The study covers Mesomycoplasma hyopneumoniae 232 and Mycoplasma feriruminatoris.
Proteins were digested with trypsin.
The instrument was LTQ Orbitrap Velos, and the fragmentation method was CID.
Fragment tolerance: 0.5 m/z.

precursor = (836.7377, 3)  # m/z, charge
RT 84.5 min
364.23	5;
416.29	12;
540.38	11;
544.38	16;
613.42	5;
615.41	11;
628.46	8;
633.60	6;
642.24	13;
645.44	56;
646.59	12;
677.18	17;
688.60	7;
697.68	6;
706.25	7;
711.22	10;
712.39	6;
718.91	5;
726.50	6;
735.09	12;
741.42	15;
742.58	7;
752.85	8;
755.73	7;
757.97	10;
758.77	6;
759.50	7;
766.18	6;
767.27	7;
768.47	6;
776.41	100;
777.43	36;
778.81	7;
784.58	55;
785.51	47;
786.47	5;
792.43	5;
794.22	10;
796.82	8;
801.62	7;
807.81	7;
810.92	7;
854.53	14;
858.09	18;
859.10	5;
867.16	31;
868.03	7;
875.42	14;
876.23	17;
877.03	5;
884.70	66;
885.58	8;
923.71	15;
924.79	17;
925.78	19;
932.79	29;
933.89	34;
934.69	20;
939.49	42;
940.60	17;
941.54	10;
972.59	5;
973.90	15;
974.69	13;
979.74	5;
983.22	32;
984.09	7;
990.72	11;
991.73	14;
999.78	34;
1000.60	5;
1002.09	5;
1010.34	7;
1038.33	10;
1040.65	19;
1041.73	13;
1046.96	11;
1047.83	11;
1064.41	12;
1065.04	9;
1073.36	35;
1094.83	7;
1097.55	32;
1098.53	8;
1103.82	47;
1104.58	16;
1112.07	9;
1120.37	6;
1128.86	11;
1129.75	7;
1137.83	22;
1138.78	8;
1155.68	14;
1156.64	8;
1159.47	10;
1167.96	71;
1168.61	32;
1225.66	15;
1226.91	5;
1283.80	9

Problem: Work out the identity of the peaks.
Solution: y3 +LQR = 416.29, y4 +Q = 544.38, y5 +T = 645.44, y6 +M = 776.41, y7 +Y = 939.49, y8 +T = 1040.65, y9 +D = 1155.68, y11++ +QQ = 706.25, y12++ +R = 784.58, y14++ +LS = 884.70, y15++ +V = 933.89, y16++ +M = 999.78, y17++ +F = 1073.36, y18++ +E = 1137.83, b3 +AYE = 364.23, b5 +FM = 642.24, b6 +V = 741.42, b7 +L = 854.53, b9 +SR = 1097.55, b10 +Q = 1225.66, b10++ = 613.42, b12++ +QD = 735.09, b14++ +TY = 867.16, b15++ +M = 932.79, b16++ +T = 983.22, b17++ +Q = 1046.96, b18++ +L = 1103.82, b19++ +Q = 1167.96, y5-NH3 = 628.46, y6-NH3 = 759.50, b14-H2O++ = 858.09, y5 isotope = 646.59, b6 isotope = 742.58, y6 isotope = 777.43, y7 isotope = 940.60, y8 isotope = 1041.73, b9 isotope = 1098.53, y9 isotope = 1156.64

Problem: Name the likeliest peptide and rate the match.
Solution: AYEFMVLSRQQDTYMTQLQR
Probability: 0.99

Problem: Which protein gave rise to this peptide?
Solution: Pyruvate dehydrogenase E1 component subunit alpha (pdhA, Q601D7, Mesomycoplasma hyopneumoniae), residues 54 to 73.

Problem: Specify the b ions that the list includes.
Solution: b3, b5, b6, b7, b9, b10, b12, b14, b15, b16, b17, b18 and b19.

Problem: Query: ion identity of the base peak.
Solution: The signal at m/z 776.41 is annotated y6: the last 6 residues (MTQLQR), charge 1+.